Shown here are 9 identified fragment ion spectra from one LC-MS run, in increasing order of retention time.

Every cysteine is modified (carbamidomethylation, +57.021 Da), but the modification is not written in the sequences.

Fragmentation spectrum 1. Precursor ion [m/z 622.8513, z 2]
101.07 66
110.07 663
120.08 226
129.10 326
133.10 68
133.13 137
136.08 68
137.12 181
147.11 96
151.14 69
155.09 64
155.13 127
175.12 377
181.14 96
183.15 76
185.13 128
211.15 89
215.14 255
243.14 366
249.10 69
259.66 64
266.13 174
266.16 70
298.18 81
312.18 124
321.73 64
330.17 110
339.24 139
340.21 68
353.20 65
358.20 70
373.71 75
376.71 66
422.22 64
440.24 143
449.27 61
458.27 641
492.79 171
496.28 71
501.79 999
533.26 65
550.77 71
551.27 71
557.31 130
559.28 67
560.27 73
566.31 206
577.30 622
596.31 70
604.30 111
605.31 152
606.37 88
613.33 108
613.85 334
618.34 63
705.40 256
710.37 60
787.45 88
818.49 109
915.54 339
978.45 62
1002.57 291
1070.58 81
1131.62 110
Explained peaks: 101.07 (Q immonium), 110.07 (H immonium), 175.12 (y1), 183.15 (internal PL-CO), 211.15 (internal PL), 215.14 (a2), 243.14 (b2), 266.13 (internal HQ), 266.16 (internal KH), 298.18 (internal SPL), 312.18 (y2), 330.17 (b3), 339.24 (internal PLK), 353.20 (y5²⁺), 440.24 (y3), 458.27 (y7²⁺), 492.79 (y8-H2O²⁺), 501.79 (y8²⁺), 557.31 (y9-H2O²⁺), 560.27 (y4-NH3), 566.31 (y9²⁺), 577.30 (y4), 613.85 (p-H2O²⁺), 705.40 (y5), 787.45 (b7-H2O), 818.49 (y6), 915.54 (y7), 1002.57 (y8), 1070.58 (b9), 1131.62 (y9)
Interpretation: IESPLKHQHR
Confidence: 99%
Protein match: mRNA export factor RAE1 (RAE1, P78406) | Stretches of unproven order: none

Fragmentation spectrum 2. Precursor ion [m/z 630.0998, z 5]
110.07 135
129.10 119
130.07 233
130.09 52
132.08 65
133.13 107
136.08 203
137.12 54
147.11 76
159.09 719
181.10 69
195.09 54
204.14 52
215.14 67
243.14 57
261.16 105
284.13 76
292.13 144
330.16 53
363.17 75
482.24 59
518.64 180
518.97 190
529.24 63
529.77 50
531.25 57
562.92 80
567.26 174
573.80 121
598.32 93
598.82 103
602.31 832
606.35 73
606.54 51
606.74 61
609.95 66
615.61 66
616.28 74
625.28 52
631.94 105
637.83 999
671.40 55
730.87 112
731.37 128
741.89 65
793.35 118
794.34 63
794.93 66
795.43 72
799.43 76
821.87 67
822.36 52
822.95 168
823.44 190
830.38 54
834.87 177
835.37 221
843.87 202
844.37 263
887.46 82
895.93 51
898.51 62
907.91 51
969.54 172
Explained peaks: 110.07 (H immonium), 129.10 (y1-H2O), 130.09 (y1-NH3), 147.11 (y1), 159.09 (W immonium), 195.09 (b2), 204.14 (y2), 261.16 (y3), 284.13 (b5²⁺), 562.92 (b16³⁺), 567.26 (b5), 573.80 (y13²⁺), 602.31 (y14²⁺), 637.83 (y15²⁺), 730.87 (y16²⁺), 731.37 (y16²⁺ iso1), 793.35 (b15²⁺), 834.87 (b16-H2O²⁺), 835.37 (b16-H2O²⁺ iso1), 843.87 (b16²⁺), 844.37 (b16²⁺ iso1)
Interpretation: HGKEDPDNMPHVGGNTWAGGTGGRDTAGLGGK
Confidence: 90%
Protein match: von Willebrand factor A domain-containing protein 8 (VWA8, A3KMH1) | Stretches of unproven order: H1-G2, K3-D5, P6-N15, G20-L29

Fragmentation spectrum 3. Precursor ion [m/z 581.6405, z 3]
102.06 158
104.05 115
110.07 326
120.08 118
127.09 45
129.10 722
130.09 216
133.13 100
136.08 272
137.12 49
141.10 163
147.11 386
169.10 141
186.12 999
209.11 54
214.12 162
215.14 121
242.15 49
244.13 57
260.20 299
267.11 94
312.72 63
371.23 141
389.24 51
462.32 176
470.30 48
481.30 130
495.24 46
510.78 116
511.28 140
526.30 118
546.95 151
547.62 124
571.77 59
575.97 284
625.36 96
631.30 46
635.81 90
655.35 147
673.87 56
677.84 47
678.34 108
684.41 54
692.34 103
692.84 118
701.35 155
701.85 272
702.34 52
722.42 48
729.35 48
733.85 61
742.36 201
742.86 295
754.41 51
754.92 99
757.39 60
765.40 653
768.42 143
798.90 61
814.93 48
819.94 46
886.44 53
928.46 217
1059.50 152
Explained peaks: 102.06 (E immonium), 104.05 (M immonium), 110.07 (H immonium), 129.10 (y1-H2O), 130.09 (y1-NH3), 147.11 (y1), 186.12 (a2), 214.12 (b2), 244.13 (internal KD), 260.20 (y2), 267.11 (internal EH), 371.23 (y3-H2O), 389.24 (y3), 526.30 (y4), 575.97 (p-NH3³⁺), 655.35 (y5), 677.84 (b11²⁺), 684.41 (b6), 692.34 (y11-H2O²⁺), 692.84 (y11-NH3²⁺), 701.35 (y11²⁺), 733.85 (b12-NH3²⁺), 742.36 (b12²⁺), 742.86 (b12²⁺ iso1), 765.40 (y12²⁺), 768.42 (y6), 798.90 (b13²⁺), 814.93 (y13²⁺), 928.46 (y7), 1059.50 (y8)
Interpretation: NVKDKVMCIEHEIK
Confidence: 99%
Protein match: Signal transducer and activator of transcription 1-alpha/beta (STAT1, P42224) | Stretches of unproven order: D4-V6

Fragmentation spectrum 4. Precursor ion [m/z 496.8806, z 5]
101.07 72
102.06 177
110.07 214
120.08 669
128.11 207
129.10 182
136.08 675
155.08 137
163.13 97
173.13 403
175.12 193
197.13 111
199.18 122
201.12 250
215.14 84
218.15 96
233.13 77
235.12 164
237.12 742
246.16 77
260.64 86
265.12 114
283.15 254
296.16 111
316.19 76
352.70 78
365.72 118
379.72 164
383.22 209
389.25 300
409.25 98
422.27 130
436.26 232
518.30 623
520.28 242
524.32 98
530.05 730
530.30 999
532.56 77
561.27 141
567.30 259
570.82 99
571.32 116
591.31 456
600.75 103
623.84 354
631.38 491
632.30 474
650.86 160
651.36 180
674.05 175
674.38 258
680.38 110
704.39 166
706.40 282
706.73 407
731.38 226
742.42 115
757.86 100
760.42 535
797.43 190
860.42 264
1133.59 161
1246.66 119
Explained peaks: 110.07 (H immonium), 136.08 (Y immonium), 173.13 (a2), 175.12 (y1), 201.12 (b2), 246.16 (y2), 260.64 (y4²⁺), 296.16 (y5²⁺), 352.70 (y6²⁺), 383.22 (y3), 409.25 (y7²⁺), 520.28 (y4), 524.32 (internal PGAGKL), 567.30 (y11²⁺), 591.31 (y5), 623.84 (y12²⁺), 674.05 (y20³⁺), 674.38 (y20³⁺ iso1), 680.38 (y13²⁺), 704.39 (y6), 706.40 (y21³⁺), 706.73 (y21³⁺ iso1), 797.43 (y15²⁺), 1133.59 (y11), 1246.66 (y12)
Interpretation: VTYPGAGKLPHIIGGSDLIAHHAR
Confidence: 99%
Protein match: Nibrin (NBN, O60934) | Stretches of unproven order: V1-T2, G5-L9, P10-H11, G14-D17

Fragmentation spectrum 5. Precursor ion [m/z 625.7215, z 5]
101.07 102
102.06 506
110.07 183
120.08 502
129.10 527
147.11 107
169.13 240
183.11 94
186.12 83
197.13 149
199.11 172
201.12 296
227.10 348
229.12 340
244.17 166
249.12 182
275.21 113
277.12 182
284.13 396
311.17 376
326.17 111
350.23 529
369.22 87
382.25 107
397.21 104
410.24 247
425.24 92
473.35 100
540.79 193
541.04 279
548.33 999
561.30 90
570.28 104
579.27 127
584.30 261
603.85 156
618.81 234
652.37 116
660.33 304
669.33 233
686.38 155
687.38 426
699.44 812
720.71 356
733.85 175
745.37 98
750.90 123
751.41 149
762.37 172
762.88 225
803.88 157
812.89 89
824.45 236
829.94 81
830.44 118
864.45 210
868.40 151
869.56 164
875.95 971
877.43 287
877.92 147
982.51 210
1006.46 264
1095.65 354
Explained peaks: 102.06 (E immonium), 110.07 (H immonium), 120.08 (F immonium), 129.10 (y1-H2O), 147.11 (y1), 183.11 (b2-NH3), 199.11 (internal EP-CO), 201.12 (internal EV-CO), 227.10 (internal EP), 229.12 (internal EV), 249.12 (internal EF-CO), 275.21 (y2), 277.12 (internal EF), 284.13 (internal PEG), 326.17 (internal PEV), 350.23 (y6²⁺), 397.21 (internal PEGL), 425.24 (internal PEVV), 473.35 (y4), 548.33 (y10²⁺), 561.30 (b11²⁺), 603.85 (y11-H2O²⁺), 618.81 (b12²⁺), 660.33 (b13-H2O²⁺), 669.33 (b13²⁺), 686.38 (y12²⁺), 687.38 (b7), 699.44 (y6), 733.85 (b14²⁺), 750.90 (y13²⁺), 762.37 (b15²⁺), 803.88 (b16-H2O²⁺), 812.89 (b16²⁺), 824.45 (b8), 829.94 (y15²⁺), 830.44 (y15²⁺ iso1), 868.40 (b17-H2O²⁺), 1006.46 (b19-H2O²⁺), 1095.65 (y10)
Interpretation: KAVMSGIHPAEDTEGTEFEPEGLPEVVKK
Confidence: 99%
Protein match: Centromere protein F (CENPF, P49454) | Stretches of unproven order: K1-I7, P9-E11, F18-E19, P20-L23, P24-E25

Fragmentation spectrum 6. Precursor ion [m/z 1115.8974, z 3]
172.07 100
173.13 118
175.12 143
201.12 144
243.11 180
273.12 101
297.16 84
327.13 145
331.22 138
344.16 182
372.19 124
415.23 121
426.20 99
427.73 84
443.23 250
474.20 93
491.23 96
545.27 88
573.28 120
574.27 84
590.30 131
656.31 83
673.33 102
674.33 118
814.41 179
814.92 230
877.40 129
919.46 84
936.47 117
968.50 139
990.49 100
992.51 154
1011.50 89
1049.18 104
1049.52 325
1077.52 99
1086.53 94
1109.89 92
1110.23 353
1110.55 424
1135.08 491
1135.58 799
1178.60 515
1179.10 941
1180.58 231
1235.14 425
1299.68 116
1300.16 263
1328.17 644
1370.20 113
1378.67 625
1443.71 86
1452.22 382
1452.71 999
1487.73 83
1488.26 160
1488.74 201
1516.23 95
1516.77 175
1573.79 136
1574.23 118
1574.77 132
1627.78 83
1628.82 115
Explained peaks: 172.07 (internal NG), 173.13 (a2), 175.12 (y1), 201.12 (b2), 243.11 (internal NGA), 273.12 (internal TNG), 297.16 (b3-H2O), 331.22 (y2), 344.16 (internal TNGA), 372.19 (b4), 415.23 (a5), 426.20 (b5-NH3), 427.73 (y7²⁺), 443.23 (b5), 573.28 (b6-NH3), 590.30 (b6), 673.33 (b7-H2O), 674.33 (b7-NH3), 814.41 (y14²⁺), 814.92 (y14²⁺ iso1), 877.40 (b9), 990.49 (b10), 992.51 (y17²⁺), 1049.52 (y18-NH3²⁺), 1077.52 (b11), 1086.53 (y19²⁺), 1109.89 (p-H2O³⁺), 1110.23 (p-NH3³⁺), 1135.08 (y20²⁺), 1135.58 (y20²⁺ iso1), 1178.60 (y21²⁺), 1179.10 (y21²⁺ iso1), 1235.14 (y22²⁺), 1299.68 (y23²⁺), 1328.17 (y24²⁺), 1370.20 (y25-NH3²⁺), 1378.67 (y25²⁺), 1443.71 (b28²⁺), 1452.22 (y26²⁺), 1452.71 (y26²⁺ iso1), 1487.73 (y27²⁺), 1516.23 (y28²⁺), 1627.78 (y14)
Interpretation: VTNGAFTGEISPGMIKDCGATWVVLGHSERR
Confidence: 99%
Protein match: Triosephosphate isomerase (TPI1, P60174) | Stretches of unproven order: V1-T2, G13-M14, I15-D17, C18-V24, L25-S28

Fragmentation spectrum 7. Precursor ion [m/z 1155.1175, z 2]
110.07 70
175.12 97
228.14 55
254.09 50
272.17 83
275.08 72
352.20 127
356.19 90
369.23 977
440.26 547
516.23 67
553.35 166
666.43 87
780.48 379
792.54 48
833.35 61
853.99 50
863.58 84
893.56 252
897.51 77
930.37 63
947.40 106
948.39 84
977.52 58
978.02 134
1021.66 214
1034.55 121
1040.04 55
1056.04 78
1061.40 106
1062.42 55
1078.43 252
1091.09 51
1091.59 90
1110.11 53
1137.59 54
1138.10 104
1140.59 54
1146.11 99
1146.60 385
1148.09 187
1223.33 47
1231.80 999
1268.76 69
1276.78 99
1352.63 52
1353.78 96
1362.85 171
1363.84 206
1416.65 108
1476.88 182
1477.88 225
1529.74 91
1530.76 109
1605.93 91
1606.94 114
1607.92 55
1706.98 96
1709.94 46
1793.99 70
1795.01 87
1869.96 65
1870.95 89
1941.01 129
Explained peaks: 175.12 (y1), 228.14 (internal LN), 272.17 (y2), 275.08 (internal NC), 352.20 (y3-NH3), 356.19 (b4), 369.23 (y3), 440.26 (y4), 516.23 (b5), 553.35 (y5), 666.43 (y6), 780.48 (y7), 833.35 (b8), 853.99 (y15²⁺), 893.56 (y8), 897.51 (y16²⁺), 930.37 (b9-NH3), 947.40 (b9), 977.52 (y17²⁺), 978.02 (y17²⁺ iso1), 1021.66 (y9), 1034.55 (y18²⁺), 1061.40 (b10-NH3), 1078.43 (b10), 1091.09 (y19²⁺), 1091.59 (y19²⁺ iso1), 1146.11 (p-H2O²⁺), 1146.60 (p-NH3²⁺), 1231.80 (y11), 1362.85 (y12), 1416.65 (b13), 1476.88 (y13), 1477.88 (y13 iso1), 1529.74 (b14), 1530.76 (b14 iso1), 1605.93 (y14), 1706.98 (y15), 1793.99 (y16), 1869.96 (b17), 1870.95 (b17 iso1), 1941.01 (b18)
Interpretation: AGLNCSTENMPIKINLIAPPR
Confidence: 99%
Protein match: Eukaryotic translation initiation factor 2 subunit 1 (EIF2S1, P05198) | Stretches of unproven order: A1-G2, P11-I12

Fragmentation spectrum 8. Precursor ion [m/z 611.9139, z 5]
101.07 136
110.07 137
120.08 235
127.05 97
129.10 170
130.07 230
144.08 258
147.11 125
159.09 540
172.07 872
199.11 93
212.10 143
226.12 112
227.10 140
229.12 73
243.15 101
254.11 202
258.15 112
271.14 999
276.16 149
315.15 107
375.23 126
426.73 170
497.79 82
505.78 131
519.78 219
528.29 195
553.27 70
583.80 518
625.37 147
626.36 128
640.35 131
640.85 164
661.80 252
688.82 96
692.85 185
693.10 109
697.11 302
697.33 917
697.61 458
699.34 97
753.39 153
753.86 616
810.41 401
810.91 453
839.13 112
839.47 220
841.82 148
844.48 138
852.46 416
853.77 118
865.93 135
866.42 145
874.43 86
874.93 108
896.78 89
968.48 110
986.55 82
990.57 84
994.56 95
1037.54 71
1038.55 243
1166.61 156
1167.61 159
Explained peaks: 101.07 (Q immonium), 110.07 (H immonium), 129.10 (y1-H2O), 144.08 (a2), 147.11 (y1), 159.09 (W immonium), 172.07 (b2), 199.11 (internal PE-CO), 227.10 (internal PE), 229.12 (internal EV), 243.15 (a3), 254.11 (b3-NH3), 258.15 (y2-H2O), 271.14 (b3), 276.16 (y2), 315.15 (internal WQ), 375.23 (y3), 553.27 (y9²⁺), 625.37 (y5), 661.80 (y11²⁺), 753.86 (y13²⁺), 810.41 (y14²⁺), 810.91 (y14²⁺ iso1), 853.77 (y22³⁺), 865.93 (y15-NH3²⁺), 874.43 (y15²⁺), 874.93 (y15²⁺ iso1), 896.78 (y23³⁺), 968.48 (y8)
Interpretation: NGVPEALRGEVWQLLAGCHNNDHLVEK
Confidence: 99%
Protein match: Rab GTPase-activating protein 1 (RABGAP1, Q9Y3P9) | Stretches of unproven order: N1-G2, A6-W12, L15-A16, G17-C18, N20-D22, H23-L24

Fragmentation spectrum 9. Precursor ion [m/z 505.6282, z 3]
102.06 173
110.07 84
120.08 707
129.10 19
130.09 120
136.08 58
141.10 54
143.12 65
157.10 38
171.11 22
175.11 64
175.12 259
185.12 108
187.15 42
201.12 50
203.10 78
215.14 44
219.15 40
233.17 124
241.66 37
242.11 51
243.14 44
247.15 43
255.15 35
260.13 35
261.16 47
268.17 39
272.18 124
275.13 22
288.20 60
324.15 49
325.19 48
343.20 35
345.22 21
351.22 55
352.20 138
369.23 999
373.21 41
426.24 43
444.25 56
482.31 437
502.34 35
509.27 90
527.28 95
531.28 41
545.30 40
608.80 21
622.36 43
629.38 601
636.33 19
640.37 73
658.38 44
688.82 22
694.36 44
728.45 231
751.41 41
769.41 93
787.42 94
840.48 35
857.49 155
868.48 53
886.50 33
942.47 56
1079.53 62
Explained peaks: 102.06 (E immonium), 120.08 (F immonium), 143.12 (internal GI-CO), 171.11 (internal GI), 175.11 (a2), 175.12 (y1), 185.12 (y3²⁺), 187.15 (internal TI-CO), 203.10 (b2), 215.14 (internal TI), 219.15 (internal VF-CO), 233.17 (internal FL-CO), 241.66 (y4²⁺), 242.11 (b3-H2O), 243.14 (internal IE), 247.15 (internal VF), 255.15 (y2-NH3), 260.13 (b3), 261.16 (internal FL), 272.18 (y2), 343.20 (internal TGIA), 345.22 (a4), 351.22 (y3-H2O), 352.20 (y3-NH3), 369.23 (y3), 373.21 (b4), 426.24 (b5-H2O), 444.25 (b5), 482.31 (y4), 527.28 (b6-H2O), 545.30 (b6), 629.38 (y5), 640.37 (b7-H2O), 658.38 (b7), 728.45 (y6), 769.41 (b8-H2O), 787.42 (b8), 840.48 (y7-NH3), 857.49 (y7), 868.48 (b9-H2O), 886.50 (b9)
Interpretation: TTGIATIEVFLPPR
Confidence: 99%
Protein match: NEDD8 ultimate buster 1 (NUB1, Q9Y5A7) | Stretches of unproven order: none

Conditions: Sample origin: Homo sapiens. The sample: extract: whole proteome; method: triplex SILAC (light/medium/heavy), basic reversed-phase fractionation, Q Exactive; silac mix: light DMSO, medium lenalidomide 1 uM, heavy lenalidomide 10 uM; fraction: 22. Protein digestion was performed with trypsin. Fragmentation | HCD.